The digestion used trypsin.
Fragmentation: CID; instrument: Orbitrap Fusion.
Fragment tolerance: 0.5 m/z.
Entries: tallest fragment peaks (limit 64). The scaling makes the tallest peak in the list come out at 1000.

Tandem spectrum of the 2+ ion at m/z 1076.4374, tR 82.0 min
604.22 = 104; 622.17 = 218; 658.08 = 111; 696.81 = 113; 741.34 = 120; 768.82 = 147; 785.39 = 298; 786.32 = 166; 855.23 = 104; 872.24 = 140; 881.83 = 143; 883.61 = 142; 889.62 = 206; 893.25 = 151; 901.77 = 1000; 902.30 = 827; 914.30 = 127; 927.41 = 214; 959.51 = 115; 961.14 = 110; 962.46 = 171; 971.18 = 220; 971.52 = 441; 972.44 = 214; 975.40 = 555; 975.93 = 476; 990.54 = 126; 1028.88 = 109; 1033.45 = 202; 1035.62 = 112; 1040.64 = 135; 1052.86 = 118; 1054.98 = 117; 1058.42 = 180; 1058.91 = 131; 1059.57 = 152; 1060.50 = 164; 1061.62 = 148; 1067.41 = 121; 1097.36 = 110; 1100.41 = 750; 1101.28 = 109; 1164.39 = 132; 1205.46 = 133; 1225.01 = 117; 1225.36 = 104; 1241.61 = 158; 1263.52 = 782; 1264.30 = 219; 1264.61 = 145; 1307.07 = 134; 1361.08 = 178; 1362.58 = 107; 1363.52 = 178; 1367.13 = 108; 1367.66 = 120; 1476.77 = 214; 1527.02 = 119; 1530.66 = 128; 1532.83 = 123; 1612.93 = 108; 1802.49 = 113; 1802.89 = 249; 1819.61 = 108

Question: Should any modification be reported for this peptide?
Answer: Yes, it carries carbamidomethylation on C14.

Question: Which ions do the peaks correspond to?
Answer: 604.22: y5-H2O; 622.17: y5; 785.39: y6; 786.32: y6 M+1; 889.62: b8; 901.77: y15++; 914.30: y7; 971.52: y8; 972.44: y8 M+1; 975.40: y16++; 1067.41: prec-H2O++; 1100.41: y9; 1101.28: y9 M+1; 1263.52: y10; 1362.58: y11; 1367.66: b12; 1530.66: b13; 1802.89: y15; 1819.61: b15

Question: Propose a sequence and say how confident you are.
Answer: AMFPNNDVYEGEYC[Carbamidomethyl]EGTR
Posterior probability: 99%